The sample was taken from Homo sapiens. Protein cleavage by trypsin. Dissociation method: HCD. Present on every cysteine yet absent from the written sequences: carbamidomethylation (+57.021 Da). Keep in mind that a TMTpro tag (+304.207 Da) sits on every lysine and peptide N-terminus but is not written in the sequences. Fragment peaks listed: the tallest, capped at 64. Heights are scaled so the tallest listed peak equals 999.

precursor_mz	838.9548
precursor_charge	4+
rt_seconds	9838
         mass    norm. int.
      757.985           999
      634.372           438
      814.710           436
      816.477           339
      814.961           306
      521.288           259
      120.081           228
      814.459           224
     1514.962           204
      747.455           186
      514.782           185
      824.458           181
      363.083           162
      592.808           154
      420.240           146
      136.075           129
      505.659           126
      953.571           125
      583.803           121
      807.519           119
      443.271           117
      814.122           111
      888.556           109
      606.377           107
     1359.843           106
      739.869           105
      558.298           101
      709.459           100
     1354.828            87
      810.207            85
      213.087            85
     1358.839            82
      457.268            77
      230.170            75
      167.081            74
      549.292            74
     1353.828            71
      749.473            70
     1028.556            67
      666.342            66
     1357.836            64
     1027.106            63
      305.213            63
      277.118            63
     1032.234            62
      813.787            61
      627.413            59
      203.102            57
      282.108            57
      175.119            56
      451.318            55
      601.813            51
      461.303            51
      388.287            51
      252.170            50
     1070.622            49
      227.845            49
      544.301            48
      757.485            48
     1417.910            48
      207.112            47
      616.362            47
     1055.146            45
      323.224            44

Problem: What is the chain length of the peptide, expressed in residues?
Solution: Length: 21 residues.

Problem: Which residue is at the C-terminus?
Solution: R, that is, arginine.

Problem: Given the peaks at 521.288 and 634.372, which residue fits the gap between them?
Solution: Peak-to-peak difference 113.084; matches leucine or isoleucine (L/I), residue mass 113.084.

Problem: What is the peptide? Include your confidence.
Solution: DTLLS[+79.9663]PDSSFEYVPPKPKPSR - 99%

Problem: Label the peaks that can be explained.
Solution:
175.119: y1
888.556: y5
1417.910: y7
709.459: y7²⁺
1514.962: y8
757.985: y8²⁺
505.659: y8³⁺
807.519: y9²⁺
953.571: y11²⁺
1027.106: y12²⁺
1070.622: y13²⁺
813.787: y16³⁺
420.240: b1
521.288: b2
634.372: b3
747.455: b4
749.473: y8-NH3²⁺
616.362: b3-H2O
816.477: b5-H3PO4
1028.556: b7-H3PO4
606.377: a3
814.459: prec-H3PO4⁴⁺
213.087: int PD
277.118: int FE
627.413: int PPK
120.081: Imm-F
136.075: Imm-Y
305.213: cleaved tag
814.122: y16³⁺ isotope
814.710: prec-H3PO4⁴⁺ isotope
814.961: prec-H3PO4⁴⁺ 2nd isotope